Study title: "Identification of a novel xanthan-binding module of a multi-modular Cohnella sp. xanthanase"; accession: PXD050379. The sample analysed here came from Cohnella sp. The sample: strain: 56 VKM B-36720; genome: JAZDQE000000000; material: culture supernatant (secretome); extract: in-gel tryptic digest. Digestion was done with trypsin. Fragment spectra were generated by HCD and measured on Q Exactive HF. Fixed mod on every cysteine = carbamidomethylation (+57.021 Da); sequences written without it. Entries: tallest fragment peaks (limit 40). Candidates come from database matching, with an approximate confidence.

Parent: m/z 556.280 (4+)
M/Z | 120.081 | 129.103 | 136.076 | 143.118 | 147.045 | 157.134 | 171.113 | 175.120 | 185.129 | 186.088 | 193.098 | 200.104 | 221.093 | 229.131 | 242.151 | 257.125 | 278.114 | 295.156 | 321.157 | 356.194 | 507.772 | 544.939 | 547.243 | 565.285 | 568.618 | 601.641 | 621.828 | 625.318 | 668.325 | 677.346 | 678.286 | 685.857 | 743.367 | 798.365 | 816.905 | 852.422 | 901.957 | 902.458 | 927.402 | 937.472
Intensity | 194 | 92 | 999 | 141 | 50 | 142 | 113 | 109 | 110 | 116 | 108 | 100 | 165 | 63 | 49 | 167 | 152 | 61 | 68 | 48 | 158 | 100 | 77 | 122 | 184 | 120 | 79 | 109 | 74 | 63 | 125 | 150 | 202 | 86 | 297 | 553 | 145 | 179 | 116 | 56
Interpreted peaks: 120.081 = imm F, 136.076 = imm Y, 143.118 = internal-AV-28, 171.113 = internal-AV, 175.120 = y1, 186.088 = internal-GGA, 193.098 = a2, 200.104 = internal-GAA, 221.093 = b2, 242.151 = internal-QI, 257.125 = internal-GGAA, 278.114 = b3, 295.156 = y4^2, 507.772 = y8^2, 544.939 = y13^3, 565.285 = y9^2, 568.618 = y14^3, 601.641 = y15^3, 621.828 = y10^2, 625.318 = y16^3, 677.346 = y11-17^2, 685.857 = y11^2, 743.367 = y12^2, 816.905 = y13^2, 852.422 = y14^2, 901.957 = y15^2, 902.458 = y15^2 isotope, 937.472 = y16^2
Candidates, best first: {"YGGAAVAFDQIDKAPEERER": 0.99}
Modifications: none | From protein: Elongation factor Tu (tuf, A0ABT6T976) | Location: 40-59 | Order not fixed by the main ion series: Y1-G2, K13-E16, E17-E19